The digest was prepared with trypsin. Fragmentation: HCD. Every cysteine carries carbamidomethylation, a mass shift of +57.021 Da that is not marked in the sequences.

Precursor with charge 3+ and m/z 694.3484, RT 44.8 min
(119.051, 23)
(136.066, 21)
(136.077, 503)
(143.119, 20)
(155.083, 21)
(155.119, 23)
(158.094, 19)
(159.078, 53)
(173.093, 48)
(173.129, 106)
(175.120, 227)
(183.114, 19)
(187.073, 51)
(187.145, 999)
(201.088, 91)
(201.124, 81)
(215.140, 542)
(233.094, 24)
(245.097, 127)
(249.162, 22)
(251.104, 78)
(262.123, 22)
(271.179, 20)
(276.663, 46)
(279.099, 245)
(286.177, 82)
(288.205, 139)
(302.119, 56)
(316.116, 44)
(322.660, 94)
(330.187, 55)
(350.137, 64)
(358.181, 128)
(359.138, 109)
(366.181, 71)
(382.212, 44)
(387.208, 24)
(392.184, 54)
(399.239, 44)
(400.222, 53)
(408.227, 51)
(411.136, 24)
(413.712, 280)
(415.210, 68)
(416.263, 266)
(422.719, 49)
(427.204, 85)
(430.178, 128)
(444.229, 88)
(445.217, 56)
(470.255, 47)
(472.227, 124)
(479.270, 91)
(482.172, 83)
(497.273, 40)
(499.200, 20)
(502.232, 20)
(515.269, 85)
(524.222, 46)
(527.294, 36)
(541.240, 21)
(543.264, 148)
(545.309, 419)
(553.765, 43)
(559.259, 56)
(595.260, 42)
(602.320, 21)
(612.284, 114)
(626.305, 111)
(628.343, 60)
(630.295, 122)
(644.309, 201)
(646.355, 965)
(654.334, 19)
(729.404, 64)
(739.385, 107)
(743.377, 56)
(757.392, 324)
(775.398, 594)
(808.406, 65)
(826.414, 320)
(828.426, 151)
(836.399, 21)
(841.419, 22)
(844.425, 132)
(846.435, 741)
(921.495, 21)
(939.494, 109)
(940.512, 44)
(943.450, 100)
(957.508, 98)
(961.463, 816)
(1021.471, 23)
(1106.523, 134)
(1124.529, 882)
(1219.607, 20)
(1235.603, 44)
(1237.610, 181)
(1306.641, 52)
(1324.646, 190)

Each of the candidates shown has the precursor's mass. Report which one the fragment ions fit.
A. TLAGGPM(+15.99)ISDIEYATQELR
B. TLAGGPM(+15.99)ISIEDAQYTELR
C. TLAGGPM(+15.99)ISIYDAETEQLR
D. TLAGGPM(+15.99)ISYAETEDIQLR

Choice C (TLAGGPM(+15.99)ISIYDAETEQLR).

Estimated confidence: 99%
Assignments:
| m/z | ion |
|---|---|
| 175.120 | y1+ |
| 288.205 | y2+ |
| 416.263 | y3+ |
| 545.309 | y4+ |
| 646.355 | y5+ |
| 775.398 | y6+ |
| 846.435 | y7+ |
| 961.463 | y8+ |
| 1124.529 | y9+ |
| 1237.610 | y10+ |
| 1324.646 | y11+ |
| 841.419 | y14++ |
| 215.140 | b2+ |
| 286.177 | b3+ |
| 400.222 | b5+ |
| 497.273 | b6+ |
| 644.309 | b7+ |
| 757.392 | b8+ |
| 844.425 | b9+ |
| 957.508 | b10+ |
| 1235.603 | b12+ |
| 1306.641 | b13+ |
| 158.094 | y1-NH3+ |
| 271.179 | y2-NH3+ |
| 399.239 | y3-NH3+ |
| 527.294 | y4-H2O+ |
| 628.343 | y5-H2O+ |
| 828.426 | y7-H2O+ |
| 415.210 | y7-NH3++ |
| 943.450 | y8-H2O+ |
| 472.227 | y8-H2O++ |
| 1106.523 | y9-H2O+ |
| 553.765 | y9-H2O++ |
| 1219.607 | y10-H2O+ |
| 382.212 | b5-H2O+ |
| 626.305 | b7-H2O+ |
| 739.385 | b8-H2O+ |
| 826.414 | b9-H2O+ |
| 939.494 | b10-H2O+ |
| 187.145 | a2+ |
| 729.404 | a8+ |
| 155.083 | int GP |
| 159.078 | int DA-CO |
| 173.093 | int AE-CO |
| 173.129 | int IS-CO |
| 183.114 | int IS-H2O |
| 187.073 | int DA |
| 201.088 | int AE |
| 201.124 | int IS |
| 245.097 | int PM(+15.99) |
| 251.104 | int YD-CO |
| 279.099 | int YD |
| 302.119 | int GPM(+15.99) |
| 316.116 | int DAE |
| 350.137 | int YDA |
| 358.181 | int PM(+15.99)I |
| 359.138 | int GGPM(+15.99) |
| 392.184 | int IYD |
| 445.217 | int PM(+15.99)IS |
| 136.077 | Y immonium |